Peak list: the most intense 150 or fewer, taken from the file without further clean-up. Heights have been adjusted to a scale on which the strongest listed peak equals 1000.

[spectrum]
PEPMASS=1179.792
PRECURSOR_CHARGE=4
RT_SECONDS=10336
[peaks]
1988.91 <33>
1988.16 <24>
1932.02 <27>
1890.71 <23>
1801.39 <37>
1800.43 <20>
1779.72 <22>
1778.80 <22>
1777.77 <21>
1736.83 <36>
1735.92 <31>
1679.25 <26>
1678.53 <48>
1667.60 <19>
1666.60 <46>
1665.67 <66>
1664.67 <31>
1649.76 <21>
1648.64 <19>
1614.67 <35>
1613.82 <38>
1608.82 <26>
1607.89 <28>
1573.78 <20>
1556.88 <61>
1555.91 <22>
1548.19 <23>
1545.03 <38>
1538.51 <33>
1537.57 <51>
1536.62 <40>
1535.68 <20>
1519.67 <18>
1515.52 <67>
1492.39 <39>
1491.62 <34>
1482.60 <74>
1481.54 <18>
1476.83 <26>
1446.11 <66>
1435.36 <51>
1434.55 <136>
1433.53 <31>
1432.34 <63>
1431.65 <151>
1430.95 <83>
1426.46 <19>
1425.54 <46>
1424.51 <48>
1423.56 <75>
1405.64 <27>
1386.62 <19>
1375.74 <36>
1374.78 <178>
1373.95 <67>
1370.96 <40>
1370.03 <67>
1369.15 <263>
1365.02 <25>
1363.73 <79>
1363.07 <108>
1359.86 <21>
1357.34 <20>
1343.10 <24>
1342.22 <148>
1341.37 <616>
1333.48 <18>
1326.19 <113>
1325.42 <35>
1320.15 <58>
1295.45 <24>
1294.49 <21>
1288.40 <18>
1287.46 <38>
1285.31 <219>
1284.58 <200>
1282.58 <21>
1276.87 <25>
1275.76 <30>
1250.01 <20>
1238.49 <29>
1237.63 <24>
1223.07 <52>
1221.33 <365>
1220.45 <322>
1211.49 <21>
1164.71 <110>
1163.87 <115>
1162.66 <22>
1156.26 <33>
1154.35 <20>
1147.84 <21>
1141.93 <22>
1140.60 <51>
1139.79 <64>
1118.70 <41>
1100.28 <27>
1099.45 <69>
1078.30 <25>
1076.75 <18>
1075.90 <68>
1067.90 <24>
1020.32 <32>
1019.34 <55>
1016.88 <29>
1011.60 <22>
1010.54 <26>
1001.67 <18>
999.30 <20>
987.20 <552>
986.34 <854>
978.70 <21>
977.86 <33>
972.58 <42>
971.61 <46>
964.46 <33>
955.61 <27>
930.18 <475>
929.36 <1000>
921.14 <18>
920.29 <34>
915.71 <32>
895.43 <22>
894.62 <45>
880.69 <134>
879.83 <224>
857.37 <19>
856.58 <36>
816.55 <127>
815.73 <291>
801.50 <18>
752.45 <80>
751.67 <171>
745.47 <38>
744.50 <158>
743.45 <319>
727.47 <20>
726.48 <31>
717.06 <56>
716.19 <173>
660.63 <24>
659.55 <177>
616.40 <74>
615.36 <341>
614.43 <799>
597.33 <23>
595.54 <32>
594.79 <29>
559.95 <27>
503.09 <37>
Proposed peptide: [TMT6plex]-SDASREELAELAQQVNPEEIQLGEDEDEDEM[Oxidation]DLEPNEVR (99%)
Formula: C190[13C]4H308N51[15N]O82S
Calculated mass: 4715.1355 Da
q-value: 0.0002
Protein match: Pre-mRNA-splicing factor SYF1 (XAB2, Q9HCS7)
Protein positions: 800-838
Organism: Homo sapiens
Measured neutral mass: 4715.139 Da
Order not fixed by the main ion series: S1-E10, N16-E19, L22-G23, E24-D27, E28-M31, P35-R39
Explained peaks:
y(5)	614.43
y(6)	743.45
y(7)	856.58
y(8)	971.61
y(12)	1491.62
b(10)^2+	659.55
b(11)^2+	716.19
b(12)^2+	751.67
b(13)^2+	815.73
b(14)^2+	879.83
b(15)^2+	929.36
b(19)^2+	1163.87
b(20)^2+	1220.45
b(21)^2+	1284.58
b(23)^2+	1369.15
b(16)^2+ or b(7)-H2O	986.34
y(24)^2+ or b(11)	1430.95
y(5) isotope	615.36
y(6) isotope	744.50

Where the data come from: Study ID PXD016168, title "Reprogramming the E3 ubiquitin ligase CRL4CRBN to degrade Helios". The sample derives from Homo sapiens. Peptides were generated by digestion with trypsin. The measurements used Orbitrap Fusion Lumos as the mass spectrometer and CID for fragmentation. Expect fragment mass errors of up to 0.5 m/z.